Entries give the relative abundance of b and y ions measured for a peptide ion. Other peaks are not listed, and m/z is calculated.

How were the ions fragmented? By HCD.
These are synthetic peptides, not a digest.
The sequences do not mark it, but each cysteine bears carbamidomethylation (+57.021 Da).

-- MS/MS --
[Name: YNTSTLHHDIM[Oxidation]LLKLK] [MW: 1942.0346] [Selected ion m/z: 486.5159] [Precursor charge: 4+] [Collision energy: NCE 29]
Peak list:
147.113  67 y1+,
260.197  67 y2+,
278.114  100 b2+,
376.227  20 y9+++,
381.251  20 y6++,
388.292  53 y3+,
421.913  20 y10+++,
437.793  20 y7++,
493.290  27 y12+++,
501.376  60 y4+,
522.301  40 y13+++,
555.983  87 y14+++,
563.836  67 y9++,
593.998  13 y15+++,
614.460  60 y5+,
632.366  87 y10++,
665.298  13 b11++,
688.908  40 y11++,
739.432  93 y12++,
761.495  33 y6+,
782.948  93 y13++,
833.471  20 y14++,
874.579  13 y7+,
989.606  13 y8+,
1126.665  13 y9+

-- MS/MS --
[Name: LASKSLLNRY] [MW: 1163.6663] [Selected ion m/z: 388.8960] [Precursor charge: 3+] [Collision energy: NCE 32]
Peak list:
182.081  5 y1+,
185.128  11 b2+,
338.182  8 y2+,
400.255  3 b4+,
447.264  27 y7++,
452.225  38 y3+,
487.287  5 b5+,
490.780  18 y8++,
526.298  28 y9++,
565.309  41 y4+,
600.372  3 b6+,
678.393  28 y5+,
765.425  100 y6+,
893.520  7 y7+,
980.552  1 y8+

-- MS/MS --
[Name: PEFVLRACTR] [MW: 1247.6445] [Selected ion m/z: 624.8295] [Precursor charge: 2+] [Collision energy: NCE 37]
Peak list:
175.119  48 y1+,
227.103  100 b2+,
276.167  6 y2+,
332.171  3 y5++,
374.171  59 b3+,
388.713  5 y6++,
436.197  8 y3+,
438.248  7 y7++,
473.239  15 b4+,
507.234  41 y4+,
511.782  86 y8++,
576.303  12 y9++,
663.336  2 y5+,
742.425  7 b6+,
776.420  3 y6+,
813.462  2 b7+,
875.488  2 y7+,
973.492  3 b8+,
1022.556  2 y8+,
1074.540  6 b9+,
1151.599  2 y9+

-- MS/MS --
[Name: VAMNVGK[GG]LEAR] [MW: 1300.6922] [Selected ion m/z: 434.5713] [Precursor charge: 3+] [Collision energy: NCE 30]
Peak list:
171.113  24 b2+,
175.119  12 y1+,
246.156  29 y2+,
302.153  2 b3+,
365.714  7 y5++,
375.199  27 y3+,
394.225  6 y6++,
416.196  10 b4+,
443.759  13 y7++,
488.283  49 y4+,
500.780  8 y8++,
515.265  4 b5+,
566.301  10 y9++,
601.819  4 y10++,
730.421  20 y5+,
787.442  100 y6+,
886.510  32 y7+,
1000.553  28 y8+

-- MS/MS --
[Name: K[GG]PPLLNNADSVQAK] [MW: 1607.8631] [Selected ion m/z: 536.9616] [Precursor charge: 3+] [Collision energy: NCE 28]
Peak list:
147.113  4 y1+,
218.150  10 y2+,
275.671  1 b4++,
332.213  2 b5++,
340.198  11 b2+,
346.208  13 y3+,
359.690  1 y7++,
389.235  5 b6++,
416.712  2 y8++,
437.251  5 b3+,
445.277  10 y4+,
446.256  20 b7++,
481.775  9 b8++,
532.309  39 y5+,
550.335  58 b4+,
582.804  1 b10++,
632.338  1 b11++,
635.344  2 y12++,
647.336  100 y6+,
663.419  46 b5+,
683.870  2 y13++,
718.373  35 y7+,
777.462  29 b6+,
832.416  21 y8+,
891.505  6 b7+,
946.459  8 y9+

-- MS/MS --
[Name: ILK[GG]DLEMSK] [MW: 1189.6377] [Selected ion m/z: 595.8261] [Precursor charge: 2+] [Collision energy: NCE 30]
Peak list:
147.113  12 y1+,
227.175  19 b2+,
234.145  19 y2+,
365.185  16 y3+,
469.313  16 b3+,
482.742  26 y7++,
494.228  10 y4+,
539.284  67 y8++,
584.340  4 b4+,
607.312  16 y5+,
697.424  2 b5+,
722.339  48 y6+,
826.467  5 b6+,
964.477  100 y7+,
1044.539  2 b8+,
1077.561  29 y8+

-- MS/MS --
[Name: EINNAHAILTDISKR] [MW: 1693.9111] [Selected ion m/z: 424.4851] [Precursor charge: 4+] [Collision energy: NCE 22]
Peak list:
175.119  1 y1+,
243.134  2 b2+,
252.169  8 y4++,
309.682  2 y5++,
360.206  6 y6++,
385.228  12 y10+++,
390.246  9 y3+,
408.907  34 y11+++,
416.748  13 y7++,
446.921  50 y12+++,
473.290  3 y8++,
484.935  100 y13+++,
503.330  3 y4+,
508.809  9 y9++,
522.630  3 y14+++,
577.338  7 y10++,
612.857  5 y11++,
618.357  5 y5+,
669.878  1 y12++,
719.405  4 y6+

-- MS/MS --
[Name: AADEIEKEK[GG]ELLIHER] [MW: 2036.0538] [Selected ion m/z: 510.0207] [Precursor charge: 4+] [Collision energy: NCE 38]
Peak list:
143.081  35 b2+,
175.119  29 y1+,
221.114  19 y3++,
258.108  11 b3+,
277.656  10 y4++,
304.162  25 y2+,
334.198  7 y5++,
390.740  4 y6++,
441.220  97 y3+,
470.268  4 y10+++,
513.283  3 y11+++,
550.977  2 y12+++,
554.305  100 y4+,
576.330  5 y8++,
632.334  7 y14+++,
640.852  5 y9++,
667.389  79 y5+,
704.899  30 y10++,
769.420  28 y11++,
780.473  38 y6+,
825.962  15 y12++,
890.484  4 y13++,
909.515  33 y7+,
947.997  3 y14++,
1151.653  12 y8+,
1280.696  11 y9+,
1408.791  4 y10+

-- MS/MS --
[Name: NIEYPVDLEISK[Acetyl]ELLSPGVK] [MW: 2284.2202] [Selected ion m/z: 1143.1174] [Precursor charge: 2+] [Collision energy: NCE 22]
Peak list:
147.113  3 y1+,
228.134  36 b2+,
357.177  76 b3+,
400.255  59 y4+,
487.287  71 y5+,
520.240  61 b4+,
600.372  11 y6+,
617.293  5 b5+,
713.456  9 y7+,
716.361  9 b6+,
831.388  7 b7+,
842.498  13 y8+,
883.501  58 y16++,
944.472  12 b8+,
965.033  73 y17++,
1012.604  10 y9+,
1029.554  29 y18++,
1070.065  1 b19++,
1073.515  13 b9+,
1086.096  2 y19++,
1099.636  34 y10+,
1186.599  15 b10+,
1212.720  20 y11+,
1273.631  4 b11+,
1341.762  20 y12+,
1443.737  3 b12+,
1454.846  13 y13+,
1569.873  18 y14+,
1572.779  5 b13+,
1668.942  6 y15+,
1685.863  6 b14+,
1765.995  100 y16+,
1798.947  14 b15+,
1885.979  10 b16+,
1929.058  9 y17+

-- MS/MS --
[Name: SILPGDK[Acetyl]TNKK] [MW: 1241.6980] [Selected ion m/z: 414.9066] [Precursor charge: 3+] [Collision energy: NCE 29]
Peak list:
147.113  8 y1+,
201.123  21 b2+,
275.208  2 y2+,
314.207  1 b3+,
330.706  1 y5++,
389.251  1 y3+,
416.730  5 y7++,
465.256  100 y8++,
490.298  2 y4+,
521.798  18 y9++,
660.404  4 y5+,
775.431  3 y6+,
832.452  15 y7+,
929.505  5 y8+

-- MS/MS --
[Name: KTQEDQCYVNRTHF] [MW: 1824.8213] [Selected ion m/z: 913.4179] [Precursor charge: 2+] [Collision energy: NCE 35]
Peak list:
166.086  3 y1+,
230.150  21 b2+,
303.145  100 y2+,
358.208  19 b3+,
404.193  34 y3+,
487.251  25 b4+,
560.294  41 y4+,
602.278  78 b5+,
612.783  5 y9++,
670.296  6 y10++,
674.337  99 y5+,
711.825  9 b11++,
730.337  11 b6+,
734.817  8 y11++,
762.349  6 b12++,
773.405  65 y6+,
798.847  18 y12++,
830.878  49 b13++,
849.370  31 y13++,
890.367  9 b7+,
936.469  73 y7+,
1053.431  8 b8+,
1096.499  58 y8+,
1152.499  5 b9+,
1224.558  61 y9+,
1266.542  5 b10+,
1339.585  35 y10+,
1468.627  16 y11+

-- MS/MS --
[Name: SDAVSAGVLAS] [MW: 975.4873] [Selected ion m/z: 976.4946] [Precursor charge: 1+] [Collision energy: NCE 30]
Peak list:
177.087  2 y2+,
203.066  6 b2+,
274.103  62 b3+,
290.171  8 y3+,
373.172  37 b4+,
460.204  13 b5+,
517.298  3 y6+,
531.241  18 b6+,
588.262  100 b7+,
604.330  3 y7+,
687.331  63 b8+,
800.415  14 b9+,
871.452  5 b10+

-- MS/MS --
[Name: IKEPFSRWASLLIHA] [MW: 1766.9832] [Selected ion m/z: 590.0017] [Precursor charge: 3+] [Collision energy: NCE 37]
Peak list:
227.114  100 y2+,
242.186  15 b2+,
340.198  10 y3+,
371.229  23 b3+,
453.282  2 y4+,
577.327  1 y10++,
601.819  4 b10++,
650.862  2 y11++,
658.362  5 b11++,
699.388  20 y12++,
714.904  3 b12++,
763.909  7 y13++,
827.957  2 y14++,
910.515  1 y8+,
1202.632  2 b10+,
1300.716  13 y11+,
1315.716  3 b11+,
1428.800  4 b12+

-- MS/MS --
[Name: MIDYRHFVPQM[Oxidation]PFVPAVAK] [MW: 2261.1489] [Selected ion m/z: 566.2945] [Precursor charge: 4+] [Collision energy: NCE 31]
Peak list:
147.113  17 y1+,
218.150  10 y2+,
243.158  12 y5++,
245.132  17 b2+,
317.218  8 y3+,
360.159  3 b3+,
387.195  3 b9+++,
388.255  8 y4+,
414.753  20 y8++,
429.882  17 b10+++,
478.893  22 b11+++,
482.229  13 b7++,
485.308  98 y5+,
488.270  3 y9++,
531.763  51 b8++,
552.299  4 y10++,
580.289  17 b9++,
584.377  41 y6+,
600.826  5 y11++,
644.319  100 b10++,
650.360  2 y12++,
673.349  3 y17+++,
679.323  2 b5+,
717.836  62 b11++,
723.894  3 y13++,
731.445  11 y7+,
792.424  3 y14++,
816.382  6 b6+,
828.498  56 y8+,
839.897  6 b13++,
963.451  4 b7+,
1062.519  39 b8+